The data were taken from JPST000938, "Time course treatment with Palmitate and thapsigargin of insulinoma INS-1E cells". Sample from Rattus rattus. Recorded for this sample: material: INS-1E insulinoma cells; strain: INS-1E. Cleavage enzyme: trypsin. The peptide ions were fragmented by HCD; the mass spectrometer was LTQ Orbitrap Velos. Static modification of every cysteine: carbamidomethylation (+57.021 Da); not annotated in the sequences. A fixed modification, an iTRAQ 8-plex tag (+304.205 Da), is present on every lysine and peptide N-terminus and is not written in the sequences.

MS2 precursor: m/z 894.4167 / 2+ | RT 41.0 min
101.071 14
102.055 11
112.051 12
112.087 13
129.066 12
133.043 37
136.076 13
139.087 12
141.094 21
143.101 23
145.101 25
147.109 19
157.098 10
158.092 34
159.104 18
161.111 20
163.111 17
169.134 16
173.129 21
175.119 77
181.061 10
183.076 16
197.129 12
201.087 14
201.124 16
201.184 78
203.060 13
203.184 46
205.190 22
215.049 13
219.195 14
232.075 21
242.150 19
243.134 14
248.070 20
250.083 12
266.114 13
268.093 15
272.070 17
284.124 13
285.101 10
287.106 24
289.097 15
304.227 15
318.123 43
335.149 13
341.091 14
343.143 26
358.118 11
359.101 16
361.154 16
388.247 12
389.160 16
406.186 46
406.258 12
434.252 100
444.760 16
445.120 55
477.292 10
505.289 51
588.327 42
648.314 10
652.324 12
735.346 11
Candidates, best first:
* EAM[+15.9949]IQCSLEACR (prob. 90%)
Modified residues: oxidation on M3
Formula: C64[13C]7H122N21[15N]O25S3
Monoisotopic mass: 1786.8319 Da
Precursor mass error: -7.3 ppm
Explained intensity: 42%
Bonds covered: 8 of 11
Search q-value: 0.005
Neutral mass: 1786.819 Da
Residues the ladder does not order: I4-C6, L8-E9
Annotated peaks:
101.071 14 imm. Q
102.055 11 imm. E
112.051 12 n/a
112.087 13 imm. R-NH3
129.066 12 n/a
133.043 37 imm. C(cam)
136.076 13 n/a
139.087 12 n/a
141.094 21 n/a
143.101 23 n/a
145.101 25 n/a
147.109 19 n/a
157.098 10 n/a
158.092 34 y1-NH3
159.104 18 n/a
161.111 20 n/a
163.111 17 n/a
169.134 16 n/a
173.129 21 n/a
175.119 77 y1
181.061 10 n/a
183.076 16 n/a
197.129 12 n/a
201.087 14 n/a
201.124 16 n/a
201.184 78 n/a
203.060 13 n/a
203.184 46 n/a
205.190 22 n/a
215.049 13 n/a
219.195 14 n/a
232.075 21 n/a
242.150 19 n/a
243.134 14 n/a
248.070 20 n/a
250.083 12 n/a
266.114 13 n/a
268.093 15 n/a
272.070 17 n/a
284.124 13 n/a
285.101 10 n/a
287.106 24 n/a
289.097 15 n/a
304.227 15 n/a
318.123 43 y2-NH3
335.149 13 y2
341.091 14 n/a
343.143 26 CSL-H2O internal
358.118 11 n/a
359.101 16 n/a
361.154 16 CSL internal
388.247 12 n/a
389.160 16 y3-NH3
406.186 46 y3
406.258 12 a1
434.252 100 b1
444.760 16 n/a
445.120 55 n/a
477.292 10 a2
505.289 51 b2
588.327 42 b3-CH4SO
648.314 10 y5
652.324 12 b3
735.346 11 y6